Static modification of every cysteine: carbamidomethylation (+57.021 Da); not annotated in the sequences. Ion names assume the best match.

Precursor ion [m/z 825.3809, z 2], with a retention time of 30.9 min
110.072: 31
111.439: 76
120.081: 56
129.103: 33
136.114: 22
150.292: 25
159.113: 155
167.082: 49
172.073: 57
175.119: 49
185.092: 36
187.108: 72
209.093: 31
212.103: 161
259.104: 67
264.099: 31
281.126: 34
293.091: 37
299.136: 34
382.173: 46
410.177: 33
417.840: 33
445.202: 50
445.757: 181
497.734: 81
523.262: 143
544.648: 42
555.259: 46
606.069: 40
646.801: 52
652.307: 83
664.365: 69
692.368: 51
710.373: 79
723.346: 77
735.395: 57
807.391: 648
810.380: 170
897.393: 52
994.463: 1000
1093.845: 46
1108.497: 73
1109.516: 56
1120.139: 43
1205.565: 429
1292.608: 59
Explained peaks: y9 994.463, y11 1205.565, y7 810.380, int(PN) 212.103, a2 159.113, y4 523.262, y5 652.307, y9(2+) 497.734, y6 723.346, y10 1108.497, b2 187.108, int(GNS) 259.104, y12 1292.608, int(GN) 172.073, immonium F 120.081, y8 897.393, y12(2+) 646.801, b5 445.202, int(SP-18) 167.082, y1 175.119, int(SP) 185.092, int(NSP-18) 281.126, int(NSP) 299.136
Match: SVGNSPNPSSAENSFR (confident, 99%)
PTMs: none | Formula: C67H104N22O27 | Backbone bonds with an ion: 11 of 15 | Source protein: GRAM domain-containing protein 2B (GRAMD2B, Q96HH9) | Residues: 221-236 | Order taken from the database: S1-V2, G3-N4, N13-F15

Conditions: Organism(s): Homo sapiens. Fragmentation: HCD.